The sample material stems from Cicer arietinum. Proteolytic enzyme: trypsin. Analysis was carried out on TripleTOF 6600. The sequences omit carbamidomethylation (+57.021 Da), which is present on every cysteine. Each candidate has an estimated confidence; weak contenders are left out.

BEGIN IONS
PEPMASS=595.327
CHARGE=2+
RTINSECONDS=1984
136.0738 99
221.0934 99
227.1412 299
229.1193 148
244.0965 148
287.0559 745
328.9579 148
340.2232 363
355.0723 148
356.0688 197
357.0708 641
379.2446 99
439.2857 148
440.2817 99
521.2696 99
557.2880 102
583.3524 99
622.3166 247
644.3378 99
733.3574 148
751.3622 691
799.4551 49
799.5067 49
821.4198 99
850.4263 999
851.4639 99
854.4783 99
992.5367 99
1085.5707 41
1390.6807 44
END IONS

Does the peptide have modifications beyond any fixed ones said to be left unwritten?
Yes. Modification(s): acetylation on the N-terminus.

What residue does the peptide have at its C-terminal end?
Arginine, symbol R.

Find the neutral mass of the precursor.
From (m/z − 1.00728) × 2 we get 1188.639 Da.

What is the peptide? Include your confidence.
{"[Acetyl]-ALLVETTTSGR": "99%"}

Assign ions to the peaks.
mz,ion
850.4263,y8
751.3622,y7
340.2232,b3
227.1412,b2
622.3166,y6
229.1193,int. VE
439.2857,b4
733.3574,y7-H2O
521.2696,y5

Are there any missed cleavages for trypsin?
There are none.

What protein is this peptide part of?
Adenosylhomocysteinase (LOC101492222, A0A1S2YCQ2), residues 2 to 12.

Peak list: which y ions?
y5, y6, y7 and y8.

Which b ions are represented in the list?
b2, b3 and b4.